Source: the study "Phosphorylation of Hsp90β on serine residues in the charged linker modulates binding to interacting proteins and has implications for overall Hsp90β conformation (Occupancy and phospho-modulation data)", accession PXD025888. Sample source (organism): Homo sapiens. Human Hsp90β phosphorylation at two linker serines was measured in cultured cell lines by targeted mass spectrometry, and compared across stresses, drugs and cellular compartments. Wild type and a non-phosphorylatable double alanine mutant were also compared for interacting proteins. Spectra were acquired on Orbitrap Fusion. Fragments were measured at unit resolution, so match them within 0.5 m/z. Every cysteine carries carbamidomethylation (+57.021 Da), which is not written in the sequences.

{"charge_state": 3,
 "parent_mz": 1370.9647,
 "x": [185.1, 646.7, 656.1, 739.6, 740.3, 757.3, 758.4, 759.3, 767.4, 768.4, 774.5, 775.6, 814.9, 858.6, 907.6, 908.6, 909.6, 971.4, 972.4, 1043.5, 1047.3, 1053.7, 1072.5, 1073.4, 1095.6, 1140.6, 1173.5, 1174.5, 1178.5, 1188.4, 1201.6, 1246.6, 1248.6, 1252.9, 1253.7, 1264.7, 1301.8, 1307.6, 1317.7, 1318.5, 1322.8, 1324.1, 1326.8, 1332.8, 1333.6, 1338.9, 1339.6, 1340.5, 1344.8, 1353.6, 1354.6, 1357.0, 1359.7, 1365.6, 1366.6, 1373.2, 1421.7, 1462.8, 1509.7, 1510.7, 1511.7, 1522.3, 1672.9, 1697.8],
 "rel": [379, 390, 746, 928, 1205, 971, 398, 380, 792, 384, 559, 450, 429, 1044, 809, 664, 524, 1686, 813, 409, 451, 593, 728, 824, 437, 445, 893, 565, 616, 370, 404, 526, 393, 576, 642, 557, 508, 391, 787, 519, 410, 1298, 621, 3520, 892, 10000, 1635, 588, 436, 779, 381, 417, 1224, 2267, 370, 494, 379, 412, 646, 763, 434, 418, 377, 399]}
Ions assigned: none made
Suggested sequence: unknown
Neutral mass: 4109.872 Da